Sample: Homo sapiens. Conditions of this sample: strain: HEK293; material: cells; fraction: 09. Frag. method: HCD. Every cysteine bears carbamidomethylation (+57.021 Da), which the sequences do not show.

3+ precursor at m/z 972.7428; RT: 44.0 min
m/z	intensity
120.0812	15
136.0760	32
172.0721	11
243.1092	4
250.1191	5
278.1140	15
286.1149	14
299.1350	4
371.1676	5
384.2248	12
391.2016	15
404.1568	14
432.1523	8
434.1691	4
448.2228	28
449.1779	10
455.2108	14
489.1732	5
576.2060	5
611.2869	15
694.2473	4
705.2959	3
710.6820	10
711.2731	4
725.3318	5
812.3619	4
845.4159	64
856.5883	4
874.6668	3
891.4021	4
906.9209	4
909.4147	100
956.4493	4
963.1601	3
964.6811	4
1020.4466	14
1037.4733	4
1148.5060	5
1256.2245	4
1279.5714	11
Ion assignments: [(391.2016, "y(3) +PM(ox)K"), (448.2228, "y(4) +G"), (611.2869, "y(5) +Y"), (725.3318, "y(6) +N"), (812.3619, "y(7) +S"), (909.4147, "y(8) +P"), (455.2108, "y(8)^2"), (1037.4733, "y(9) +Q"), (1279.5714, "y(11) +NQ"), (172.0721, "b(3) +GGG"), (286.1149, "b(4) +N"), (449.1779, "b(5) +Y"), (384.2248, "y(4)-64"), (845.4159, "y(8)-64"), (891.4021, "y(8)-18"), (1020.4466, "y(9)-17"), (1148.5060, "y(10)-17"), (432.1523, "b(5)-17"), (489.1732, "b(6)-17"), (576.2060, "b(7)-17"), (243.1092, "int NQ"), (250.1191, "int NY-28"), (278.1140, "int NY"), (299.1350, "int PSN"), (371.1676, "int NQQ"), (434.1691, "int NDFG"), (120.0812, "immonium F"), (136.0760, "immonium Y")]
Candidate sequences:
* GGGNYGSGNYNDFGNYNQQPSNYGPM(ox)K - 90%
Theoretical neutral mass: 2915.1841 Da | Precursor error: +7.7 ppm | Precursor neutral mass: 2915.207 Da